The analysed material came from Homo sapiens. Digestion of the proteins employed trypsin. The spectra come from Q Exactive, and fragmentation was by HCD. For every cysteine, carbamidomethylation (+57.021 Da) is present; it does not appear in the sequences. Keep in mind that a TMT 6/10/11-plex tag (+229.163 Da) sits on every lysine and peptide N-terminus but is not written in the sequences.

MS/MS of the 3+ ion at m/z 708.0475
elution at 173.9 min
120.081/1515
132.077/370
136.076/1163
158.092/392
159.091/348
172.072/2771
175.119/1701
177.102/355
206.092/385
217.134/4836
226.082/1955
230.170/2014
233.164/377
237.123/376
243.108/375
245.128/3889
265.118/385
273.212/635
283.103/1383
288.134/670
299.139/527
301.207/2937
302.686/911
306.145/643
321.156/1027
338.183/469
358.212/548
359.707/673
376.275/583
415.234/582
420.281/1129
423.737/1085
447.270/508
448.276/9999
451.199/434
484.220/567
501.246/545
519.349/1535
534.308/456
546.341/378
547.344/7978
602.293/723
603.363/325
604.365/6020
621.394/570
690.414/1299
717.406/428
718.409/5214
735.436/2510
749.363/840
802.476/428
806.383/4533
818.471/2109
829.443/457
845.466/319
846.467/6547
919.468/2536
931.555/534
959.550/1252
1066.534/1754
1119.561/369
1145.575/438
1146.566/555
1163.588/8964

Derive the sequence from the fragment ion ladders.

Precursor neutral mass is 2121.121 Da (m/z 708.0475, charge state 3+).

y ladder (C-terminus first), start = water + proton (19.018):
y1 175.119: +156.101 = R
y2 338.183: +163.064 = Y
y3 501.246: +163.063 = Y
y4 602.293: +101.047 = T
y5 749.363: +147.070 = F
y6 806.383: +57.020 = G
y7 919.468: +113.085 = L/I
y8 1066.534: +147.066 = F
y9 1163.588: +97.054 = P
Remainder from the last y ion to MH+: 958.54 = a stretch of undetermined residues

Stepping through the b ions from the N-terminus, beginning from a proton (1.007):
b1 301.207: +300.200 = A with the terminal +229.16
b2 448.276: +147.069 = F
b3 547.344: +99.068 = V
b4 604.365: +57.021 = G
b5 718.409: +114.044 = N
b6 846.467: +128.058 = Q
b7 959.550: +113.083 = L/I

Spectrum assigned to AFVGNQLPFIGFTYYR (calc. 2121.125 Da). These steps cannot tell L from I.

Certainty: 99%
Peak assignments:
y1 +R 175.119
y2 +Y 338.183
y3 +Y 501.246
y4 +T 602.293
y5 +F 749.363
y6 +G 806.383
y7 +I 919.468
y8 +F 1066.534
y9 +P 1163.588
b1 +A 301.207
b2 +F 448.276
b3 +V 547.344
b4 +G 604.365
b5 +N 718.409
b6 +Q 846.467
b7 +L 959.550
y1-NH3 158.092
y2-NH3 321.156
y3-NH3 484.220
y9-H2O 1145.575
y9-NH3 1146.566
b6-NH3 829.443
a1 273.212
a2 420.281
a3 519.349
a5 690.414
a6 818.471
a7 931.555
int GN 172.072
int PF-CO 217.134
int TY-CO 237.123
int NQ 243.108
int PF 245.128
int TY 265.118
int GFT-H2O 288.134
int GFT 306.145
int LPF 358.212
int PFIG 415.234
immonium F 120.081
immonium Y 136.076
tag ion 230.170